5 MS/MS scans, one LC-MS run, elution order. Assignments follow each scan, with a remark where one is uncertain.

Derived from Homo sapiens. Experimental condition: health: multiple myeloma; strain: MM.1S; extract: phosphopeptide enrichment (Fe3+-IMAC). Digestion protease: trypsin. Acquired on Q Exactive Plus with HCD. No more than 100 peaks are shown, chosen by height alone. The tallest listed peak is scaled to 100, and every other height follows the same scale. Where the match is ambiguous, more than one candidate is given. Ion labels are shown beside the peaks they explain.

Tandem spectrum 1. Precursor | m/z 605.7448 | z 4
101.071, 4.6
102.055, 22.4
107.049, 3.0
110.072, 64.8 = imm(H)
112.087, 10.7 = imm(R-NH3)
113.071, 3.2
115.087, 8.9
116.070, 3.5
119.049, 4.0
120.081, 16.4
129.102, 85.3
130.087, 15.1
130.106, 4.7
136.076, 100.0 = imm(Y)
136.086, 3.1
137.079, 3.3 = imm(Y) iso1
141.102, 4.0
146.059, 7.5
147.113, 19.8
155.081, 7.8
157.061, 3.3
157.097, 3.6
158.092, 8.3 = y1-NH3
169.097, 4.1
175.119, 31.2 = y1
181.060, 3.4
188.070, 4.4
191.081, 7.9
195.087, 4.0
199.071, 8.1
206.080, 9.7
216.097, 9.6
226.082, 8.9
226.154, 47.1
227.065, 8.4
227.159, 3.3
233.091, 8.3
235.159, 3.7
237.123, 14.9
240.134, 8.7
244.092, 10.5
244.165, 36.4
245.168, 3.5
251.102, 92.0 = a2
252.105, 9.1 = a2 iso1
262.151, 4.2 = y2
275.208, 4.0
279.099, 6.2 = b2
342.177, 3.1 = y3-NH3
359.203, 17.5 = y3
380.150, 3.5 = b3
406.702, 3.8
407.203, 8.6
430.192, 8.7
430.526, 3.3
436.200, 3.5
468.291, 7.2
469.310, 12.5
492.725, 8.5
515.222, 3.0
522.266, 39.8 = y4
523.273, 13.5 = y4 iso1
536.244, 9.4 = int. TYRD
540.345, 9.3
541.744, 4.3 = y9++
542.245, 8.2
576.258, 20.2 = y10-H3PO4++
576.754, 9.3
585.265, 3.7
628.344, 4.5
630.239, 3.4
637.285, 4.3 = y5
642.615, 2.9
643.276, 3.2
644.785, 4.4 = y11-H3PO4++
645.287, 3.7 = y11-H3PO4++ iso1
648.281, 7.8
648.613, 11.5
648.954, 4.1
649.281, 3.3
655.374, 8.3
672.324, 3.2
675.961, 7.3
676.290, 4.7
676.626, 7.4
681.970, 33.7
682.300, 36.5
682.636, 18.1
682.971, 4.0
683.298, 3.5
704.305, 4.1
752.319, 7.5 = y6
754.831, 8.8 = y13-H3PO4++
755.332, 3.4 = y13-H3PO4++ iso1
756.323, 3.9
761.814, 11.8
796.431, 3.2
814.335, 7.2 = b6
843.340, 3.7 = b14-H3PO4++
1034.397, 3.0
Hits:
1) DYTYRDYGHS(ph)SSRDDYPSR - probable
2) DYTYRDYGHSS(ph)SRDDYPSR - unlikely
Mods: phosphorylation on S10; Elemental formula: C99H139N30O40P; Mass error: -0.1 ppm; Precursor neutral mass: 2418.950 Da

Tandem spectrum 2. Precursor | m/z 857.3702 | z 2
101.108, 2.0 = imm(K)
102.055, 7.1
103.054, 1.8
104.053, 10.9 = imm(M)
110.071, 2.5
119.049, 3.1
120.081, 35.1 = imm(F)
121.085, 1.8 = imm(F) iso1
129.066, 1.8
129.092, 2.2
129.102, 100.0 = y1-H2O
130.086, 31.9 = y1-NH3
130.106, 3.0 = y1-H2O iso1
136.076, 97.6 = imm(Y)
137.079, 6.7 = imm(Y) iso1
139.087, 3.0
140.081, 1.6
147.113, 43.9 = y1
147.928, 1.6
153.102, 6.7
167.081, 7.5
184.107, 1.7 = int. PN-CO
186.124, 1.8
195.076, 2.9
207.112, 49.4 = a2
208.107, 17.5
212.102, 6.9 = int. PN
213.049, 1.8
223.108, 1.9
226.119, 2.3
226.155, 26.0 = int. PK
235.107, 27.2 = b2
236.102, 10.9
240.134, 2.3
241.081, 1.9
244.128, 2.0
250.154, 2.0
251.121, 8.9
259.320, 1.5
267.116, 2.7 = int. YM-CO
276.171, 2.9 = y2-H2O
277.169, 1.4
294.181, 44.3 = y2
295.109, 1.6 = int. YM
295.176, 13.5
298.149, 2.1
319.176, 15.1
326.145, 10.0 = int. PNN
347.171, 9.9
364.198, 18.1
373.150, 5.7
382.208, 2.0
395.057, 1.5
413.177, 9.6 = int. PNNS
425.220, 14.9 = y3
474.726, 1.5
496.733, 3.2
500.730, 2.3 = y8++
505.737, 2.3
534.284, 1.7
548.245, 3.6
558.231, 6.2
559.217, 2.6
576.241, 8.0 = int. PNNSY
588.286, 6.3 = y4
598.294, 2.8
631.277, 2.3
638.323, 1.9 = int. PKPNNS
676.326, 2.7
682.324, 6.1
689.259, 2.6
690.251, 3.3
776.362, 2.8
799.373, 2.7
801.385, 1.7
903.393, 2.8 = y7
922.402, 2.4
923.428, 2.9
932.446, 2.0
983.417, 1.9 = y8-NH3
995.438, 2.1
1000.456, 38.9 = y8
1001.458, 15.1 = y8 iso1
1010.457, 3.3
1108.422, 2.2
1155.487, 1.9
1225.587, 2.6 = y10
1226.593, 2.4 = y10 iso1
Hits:
1) YASS(ph)PKPNNSYMFK - possible
2) YAS(ph)SPKPNNSYMFK - possible
Taxon: Homo sapiens; Precursor neutral mass: 1712.726 Da

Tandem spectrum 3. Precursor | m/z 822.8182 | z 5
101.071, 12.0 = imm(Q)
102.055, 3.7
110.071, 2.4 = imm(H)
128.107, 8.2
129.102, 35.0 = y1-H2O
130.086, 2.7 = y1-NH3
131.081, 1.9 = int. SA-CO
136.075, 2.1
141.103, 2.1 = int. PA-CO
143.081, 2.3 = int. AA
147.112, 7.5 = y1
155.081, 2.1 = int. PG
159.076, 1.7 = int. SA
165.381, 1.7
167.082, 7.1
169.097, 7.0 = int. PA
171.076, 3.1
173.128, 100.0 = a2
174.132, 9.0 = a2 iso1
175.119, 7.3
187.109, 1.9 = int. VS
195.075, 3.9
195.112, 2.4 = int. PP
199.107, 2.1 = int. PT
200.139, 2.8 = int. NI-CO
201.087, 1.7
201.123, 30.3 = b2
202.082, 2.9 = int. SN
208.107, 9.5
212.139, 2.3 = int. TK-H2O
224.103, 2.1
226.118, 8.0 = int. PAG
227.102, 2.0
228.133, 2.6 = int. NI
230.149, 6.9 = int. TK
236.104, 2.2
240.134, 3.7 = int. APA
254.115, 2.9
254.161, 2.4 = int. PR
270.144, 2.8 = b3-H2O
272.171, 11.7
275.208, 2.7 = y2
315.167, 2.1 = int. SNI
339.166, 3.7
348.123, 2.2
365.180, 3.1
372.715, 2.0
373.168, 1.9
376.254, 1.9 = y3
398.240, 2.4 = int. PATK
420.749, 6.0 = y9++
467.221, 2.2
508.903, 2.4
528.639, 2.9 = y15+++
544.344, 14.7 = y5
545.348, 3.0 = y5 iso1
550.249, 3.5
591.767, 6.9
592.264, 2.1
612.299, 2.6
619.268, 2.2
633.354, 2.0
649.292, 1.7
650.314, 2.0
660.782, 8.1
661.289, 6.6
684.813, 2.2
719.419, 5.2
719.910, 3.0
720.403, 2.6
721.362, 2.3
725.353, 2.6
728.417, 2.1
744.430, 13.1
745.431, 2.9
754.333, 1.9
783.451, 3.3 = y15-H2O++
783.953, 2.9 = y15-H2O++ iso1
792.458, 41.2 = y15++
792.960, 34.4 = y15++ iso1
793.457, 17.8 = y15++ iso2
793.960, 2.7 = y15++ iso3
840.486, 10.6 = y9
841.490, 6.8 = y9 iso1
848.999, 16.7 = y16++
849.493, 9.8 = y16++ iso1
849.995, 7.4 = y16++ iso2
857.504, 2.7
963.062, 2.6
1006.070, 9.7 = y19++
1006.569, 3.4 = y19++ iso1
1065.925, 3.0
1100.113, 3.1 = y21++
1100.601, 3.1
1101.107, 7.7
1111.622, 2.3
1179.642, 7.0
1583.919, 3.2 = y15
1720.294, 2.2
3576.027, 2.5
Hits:
1) TVSS(ph)PPTS(ph)PRPGSAATVSASTSNIIPPRHQKPAGAPATKK - unlikely
2) TVS(ph)S(ph)PPTSPRPGSAATVSASTSNIIPPRHQKPAGAPATKK - unlikely
3) TVS(ph)SPPTS(ph)PRPGSAATVSASTSNIIPPRHQKPAGAPATKK - unlikely
4) TVSS(ph)PPTSPRPGSAATVS(ph)ASTSNIIPPRHQKPAGAPATKK - unlikely
Precursor neutral mass: 4109.055 Da

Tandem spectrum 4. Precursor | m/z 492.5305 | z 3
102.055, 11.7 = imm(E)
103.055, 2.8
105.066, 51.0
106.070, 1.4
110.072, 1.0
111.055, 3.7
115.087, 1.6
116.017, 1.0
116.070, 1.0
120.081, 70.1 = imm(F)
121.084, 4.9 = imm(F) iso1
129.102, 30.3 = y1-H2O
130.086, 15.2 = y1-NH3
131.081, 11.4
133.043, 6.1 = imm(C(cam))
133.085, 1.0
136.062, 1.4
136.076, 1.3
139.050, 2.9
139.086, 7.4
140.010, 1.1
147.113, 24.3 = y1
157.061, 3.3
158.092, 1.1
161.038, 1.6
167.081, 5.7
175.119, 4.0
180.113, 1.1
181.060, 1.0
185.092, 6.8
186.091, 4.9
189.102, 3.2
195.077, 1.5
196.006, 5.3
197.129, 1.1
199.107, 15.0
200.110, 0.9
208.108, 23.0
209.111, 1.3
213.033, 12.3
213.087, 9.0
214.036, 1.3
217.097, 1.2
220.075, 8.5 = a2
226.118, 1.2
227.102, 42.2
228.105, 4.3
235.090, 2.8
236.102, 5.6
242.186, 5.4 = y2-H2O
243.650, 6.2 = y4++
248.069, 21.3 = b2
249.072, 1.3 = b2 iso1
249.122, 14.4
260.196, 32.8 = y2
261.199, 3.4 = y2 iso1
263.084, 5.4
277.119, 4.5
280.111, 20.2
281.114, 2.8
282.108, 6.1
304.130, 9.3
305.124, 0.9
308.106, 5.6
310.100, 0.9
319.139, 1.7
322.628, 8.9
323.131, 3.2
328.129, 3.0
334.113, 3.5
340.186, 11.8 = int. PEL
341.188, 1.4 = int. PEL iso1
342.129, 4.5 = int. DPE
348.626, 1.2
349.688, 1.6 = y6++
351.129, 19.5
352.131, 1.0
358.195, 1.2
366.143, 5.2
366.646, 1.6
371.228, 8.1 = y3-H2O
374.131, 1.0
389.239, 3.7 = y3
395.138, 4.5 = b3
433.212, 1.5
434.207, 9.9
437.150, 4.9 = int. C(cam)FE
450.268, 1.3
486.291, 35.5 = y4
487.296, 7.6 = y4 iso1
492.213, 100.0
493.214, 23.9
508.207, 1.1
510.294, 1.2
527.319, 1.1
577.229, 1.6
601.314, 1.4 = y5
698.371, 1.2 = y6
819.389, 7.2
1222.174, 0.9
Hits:
1) SC(cam)FESS(ph)PDPELK - possible
2) SC(cam)FES(ph)SPDPELK - possible
Taxon: Homo sapiens; Precursor neutral mass: 1474.570 Da

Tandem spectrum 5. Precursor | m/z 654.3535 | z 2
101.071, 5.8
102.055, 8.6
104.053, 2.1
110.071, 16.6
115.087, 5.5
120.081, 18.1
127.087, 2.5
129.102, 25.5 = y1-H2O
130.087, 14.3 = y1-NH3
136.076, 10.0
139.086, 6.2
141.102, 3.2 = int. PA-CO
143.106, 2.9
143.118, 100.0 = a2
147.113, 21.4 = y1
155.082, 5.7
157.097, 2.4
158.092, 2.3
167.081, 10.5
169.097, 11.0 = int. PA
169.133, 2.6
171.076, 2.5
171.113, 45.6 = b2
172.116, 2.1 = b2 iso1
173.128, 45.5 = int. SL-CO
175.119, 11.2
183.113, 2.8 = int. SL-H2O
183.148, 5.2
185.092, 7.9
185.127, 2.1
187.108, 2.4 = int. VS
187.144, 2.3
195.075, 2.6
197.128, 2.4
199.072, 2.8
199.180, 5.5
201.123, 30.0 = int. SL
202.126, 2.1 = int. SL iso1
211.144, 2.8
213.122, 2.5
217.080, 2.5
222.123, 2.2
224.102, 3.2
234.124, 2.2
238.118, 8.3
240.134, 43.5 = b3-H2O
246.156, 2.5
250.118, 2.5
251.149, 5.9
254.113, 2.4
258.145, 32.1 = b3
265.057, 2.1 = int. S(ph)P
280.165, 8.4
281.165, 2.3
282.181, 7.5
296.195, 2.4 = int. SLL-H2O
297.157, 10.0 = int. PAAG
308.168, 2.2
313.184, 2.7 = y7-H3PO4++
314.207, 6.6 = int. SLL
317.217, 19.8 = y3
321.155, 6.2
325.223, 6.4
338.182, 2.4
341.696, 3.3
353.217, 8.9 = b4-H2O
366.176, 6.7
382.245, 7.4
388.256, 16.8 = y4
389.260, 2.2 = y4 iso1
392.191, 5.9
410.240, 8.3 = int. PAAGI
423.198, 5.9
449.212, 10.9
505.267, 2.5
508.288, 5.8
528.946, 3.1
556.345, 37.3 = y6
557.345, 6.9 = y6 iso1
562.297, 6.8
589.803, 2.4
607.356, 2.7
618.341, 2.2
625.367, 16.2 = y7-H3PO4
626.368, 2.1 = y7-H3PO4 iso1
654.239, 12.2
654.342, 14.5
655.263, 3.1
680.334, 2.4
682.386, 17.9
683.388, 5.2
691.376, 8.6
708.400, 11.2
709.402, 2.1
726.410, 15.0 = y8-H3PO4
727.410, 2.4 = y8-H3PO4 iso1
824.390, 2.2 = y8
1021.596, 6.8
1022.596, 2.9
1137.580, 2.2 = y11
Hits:
1) AVSLLTS(ph)PAAGIK - probable
Mods: phosphorylation on S7; Elemental formula: C55H99N14O20P; Mass error: +2.0 ppm; Taxon: Homo sapiens; Precursor neutral mass: 1306.692 Da